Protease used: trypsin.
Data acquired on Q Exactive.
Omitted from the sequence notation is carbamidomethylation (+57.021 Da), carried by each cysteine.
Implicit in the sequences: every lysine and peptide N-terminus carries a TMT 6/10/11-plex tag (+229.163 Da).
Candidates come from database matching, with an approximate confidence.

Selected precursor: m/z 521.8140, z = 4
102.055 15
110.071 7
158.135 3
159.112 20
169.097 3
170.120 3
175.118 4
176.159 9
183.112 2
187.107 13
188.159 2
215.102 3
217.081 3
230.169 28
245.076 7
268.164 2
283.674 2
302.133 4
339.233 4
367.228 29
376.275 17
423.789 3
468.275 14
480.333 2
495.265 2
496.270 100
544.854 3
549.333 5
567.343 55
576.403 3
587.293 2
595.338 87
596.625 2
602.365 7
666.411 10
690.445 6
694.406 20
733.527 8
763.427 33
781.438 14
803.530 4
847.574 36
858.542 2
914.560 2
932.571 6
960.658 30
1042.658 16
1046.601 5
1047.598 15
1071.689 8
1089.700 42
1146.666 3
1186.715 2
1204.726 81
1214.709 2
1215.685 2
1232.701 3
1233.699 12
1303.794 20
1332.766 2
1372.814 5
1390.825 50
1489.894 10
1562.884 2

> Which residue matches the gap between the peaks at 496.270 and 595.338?
Gap: 99.068 | Match: valine (V) | Residue mass: 99.068

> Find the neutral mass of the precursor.
That works out to 2083.227 Da: (m/z − 1.00728) × 4.

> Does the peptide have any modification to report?
No, none to report.

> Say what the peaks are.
{"376.275": "y1+", "733.527": "y2+", "847.574": "y3+", "960.658": "y4+", "1089.700": "y5+", "1204.726": "y6+", "1303.794": "y7+", "1390.825": "y8+", "1489.894": "y9+", "367.228": "b1+", "496.270": "b2+", "595.338": "b3+", "694.406": "b4+", "781.438": "b5+", "1071.689": "y5-H2O+", "1186.715": "y6-H2O+", "1372.814": "y8-H2O+", "763.427": "b5-H2O+", "339.233": "a1+", "468.275": "a2+", "567.343": "a3+", "666.411": "a4+", "159.112": "int(VS-CO)", "169.097": "int(VS-H2O)", "187.107": "int(VS)", "215.102": "int(VD)", "217.081": "int(DE-CO)", "245.076": "int(DE)", "302.133": "int(SVD)", "102.055": "immonium E", "110.071": "immonium H", "230.169": "cleaved tag"}

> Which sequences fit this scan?
HEVVSVDEINKK
P(correct): 99%

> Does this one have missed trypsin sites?
1 in total, after K11.

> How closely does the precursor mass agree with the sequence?
Computed m/z 521.8134, giving +1.1 ppm error.